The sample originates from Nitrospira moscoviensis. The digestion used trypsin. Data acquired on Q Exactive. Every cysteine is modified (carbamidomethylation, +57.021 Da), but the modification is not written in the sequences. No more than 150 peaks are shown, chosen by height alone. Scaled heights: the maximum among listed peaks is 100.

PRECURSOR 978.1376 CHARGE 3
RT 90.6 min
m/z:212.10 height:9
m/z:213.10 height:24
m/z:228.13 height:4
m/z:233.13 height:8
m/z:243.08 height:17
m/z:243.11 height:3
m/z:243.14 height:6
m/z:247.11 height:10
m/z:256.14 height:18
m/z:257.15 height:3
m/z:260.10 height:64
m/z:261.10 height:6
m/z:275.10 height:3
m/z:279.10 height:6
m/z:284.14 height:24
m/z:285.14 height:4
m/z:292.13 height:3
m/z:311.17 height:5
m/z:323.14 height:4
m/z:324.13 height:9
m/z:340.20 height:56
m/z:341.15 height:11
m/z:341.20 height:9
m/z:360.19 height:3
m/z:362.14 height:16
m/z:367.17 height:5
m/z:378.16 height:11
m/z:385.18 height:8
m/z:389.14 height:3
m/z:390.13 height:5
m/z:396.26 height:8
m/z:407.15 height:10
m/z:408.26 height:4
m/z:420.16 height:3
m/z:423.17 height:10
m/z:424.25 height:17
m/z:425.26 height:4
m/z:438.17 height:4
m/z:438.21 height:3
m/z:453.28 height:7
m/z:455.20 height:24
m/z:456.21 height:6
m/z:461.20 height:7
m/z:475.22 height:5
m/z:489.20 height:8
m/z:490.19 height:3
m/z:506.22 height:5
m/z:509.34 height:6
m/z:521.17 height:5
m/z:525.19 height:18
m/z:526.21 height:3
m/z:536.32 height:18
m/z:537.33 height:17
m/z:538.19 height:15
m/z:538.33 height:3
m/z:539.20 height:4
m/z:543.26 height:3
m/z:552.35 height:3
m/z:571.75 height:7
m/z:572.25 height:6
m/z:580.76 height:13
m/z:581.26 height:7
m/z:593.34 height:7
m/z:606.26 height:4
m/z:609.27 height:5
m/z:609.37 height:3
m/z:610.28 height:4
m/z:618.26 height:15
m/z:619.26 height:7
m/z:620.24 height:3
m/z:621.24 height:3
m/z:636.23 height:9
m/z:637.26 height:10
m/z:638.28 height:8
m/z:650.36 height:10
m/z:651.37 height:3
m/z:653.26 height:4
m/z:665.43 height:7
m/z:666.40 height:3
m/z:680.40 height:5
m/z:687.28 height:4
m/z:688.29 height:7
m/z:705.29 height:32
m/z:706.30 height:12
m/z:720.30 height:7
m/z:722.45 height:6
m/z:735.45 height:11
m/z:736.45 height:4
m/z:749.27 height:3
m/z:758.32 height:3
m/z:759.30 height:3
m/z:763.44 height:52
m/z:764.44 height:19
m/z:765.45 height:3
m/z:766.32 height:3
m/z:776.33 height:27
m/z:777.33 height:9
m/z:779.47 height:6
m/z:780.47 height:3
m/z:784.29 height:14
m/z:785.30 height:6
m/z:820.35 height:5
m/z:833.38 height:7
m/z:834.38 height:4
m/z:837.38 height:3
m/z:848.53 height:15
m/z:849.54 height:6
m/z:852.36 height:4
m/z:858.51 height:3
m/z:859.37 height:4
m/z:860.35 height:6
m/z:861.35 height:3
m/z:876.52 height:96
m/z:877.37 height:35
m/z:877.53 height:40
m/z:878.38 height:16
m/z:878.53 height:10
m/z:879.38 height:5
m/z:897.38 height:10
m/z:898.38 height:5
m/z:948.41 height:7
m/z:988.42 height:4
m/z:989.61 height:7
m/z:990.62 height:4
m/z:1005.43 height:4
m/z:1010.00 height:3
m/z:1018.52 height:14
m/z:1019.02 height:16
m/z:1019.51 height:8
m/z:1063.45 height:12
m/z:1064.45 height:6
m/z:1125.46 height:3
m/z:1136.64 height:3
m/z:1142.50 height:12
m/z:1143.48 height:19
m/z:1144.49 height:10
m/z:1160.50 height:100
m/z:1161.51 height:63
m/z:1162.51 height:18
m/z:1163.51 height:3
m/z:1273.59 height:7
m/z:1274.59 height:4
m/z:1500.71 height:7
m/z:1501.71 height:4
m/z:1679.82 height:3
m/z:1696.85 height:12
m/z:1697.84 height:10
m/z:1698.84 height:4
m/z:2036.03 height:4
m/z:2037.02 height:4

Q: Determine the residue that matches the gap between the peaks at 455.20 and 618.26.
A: The gap amounts to 163.06; the matching residue is tyrosine (Y) at residue mass 163.06.

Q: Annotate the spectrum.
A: 1160.50 is y10; 260.10 is b2; 1161.51 is y10 isotope; 340.20 is int(PGGK); 877.37 is y8; 705.29 is y6; 776.33 is y7; 284.14 is int(PW); 213.10 is y2; 455.20 is y4; 1143.48 is y10-NH3; 536.32 is int(PGGKPV); 1162.51 is y10 2nd isotope; 256.14 is int(PW-CO); 424.25 is int(PVGGL); 537.33 is int(PVGGLI); 243.08 is b2-NH3; 878.38 is y8 isotope; 362.14 is int(DVM[Oxidation]); 1019.02 is y20^2 isotope; 618.26 is y5; 538.19 is b4; 784.29 is b6; 1018.52 is y20^2; 580.76 is y10^2; 1696.85 is y16; 706.30 is y6 isotope; 1063.45 is y9; 1142.50 is y10-H2O; 341.15 is y3; 378.16 is int(YDV); 897.38 is b7; 1697.84 is y16 isotope; 247.11 is int(VM[Oxidation]); 423.17 is b3; 407.15 is int(QYD); 1144.49 is y10-NH3 isotope; 637.26 is b5; 212.10 is int(PGG); 777.33 is y7 isotope; 341.20 is int(PGGK) isotope; 324.13 is y3-NH3; 1019.51 is y20^2 2nd isotope; 385.18 is int(PWT); 833.38 is b7-CH4SO; 619.26 is y5 isotope; 1500.71 is y14; 581.26 is y10^2 isotope; 571.75 is y10-H2O^2; 1273.59 is y11; 720.30 is b6-CH4SO; 785.30 is b6 isotope; 1064.45 is y9 isotope; 243.14 is int(GGK); 279.10 is int(YD); 572.25 is y10-H2O^2 isotope; 860.35 is y8-NH3; 475.22 is int(DVM[Oxidation]I); 898.38 is b7 isotope; 879.38 is y8 2nd isotope; 367.17 is int(PWT-H2O); 609.27 is a5; 311.17 is int(PVGG); 521.17 is b4-NH3; 1698.84 is y16 2nd isotope; 438.17 is y4-NH3; 2037.02 is y20 isotope; 859.37 is y8-H2O; 1501.71 is y14 isotope; 539.20 is b4 isotope; 834.38 is b7-CH4SO isotope; 323.14 is y3-H2O; 228.13 is int(GGL); 1274.59 is y11 isotope; 425.26 is int(PVGGL) isotope; 687.28 is y6-H2O; 285.14 is int(PW) isotope; 2036.03 is y20; 543.26 is int(PWTAS); 360.19 is int(VM[Oxidation]I); 1679.82 is y16-NH3; 759.30 is y7-NH3; 1163.51 is y10 3rd isotope; 292.13 is int(QY); 243.11 is int(NQ); 1010.00 is y20-NH3^2; 861.35 is y8-NH3 isotope; 257.15 is int(PW-CO) isotope; 758.32 is y7-H2O

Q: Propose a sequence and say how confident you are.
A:
1) MQYDVM[Oxidation]IPGGKPVGGLIPWTASYNQGH, probability 0.99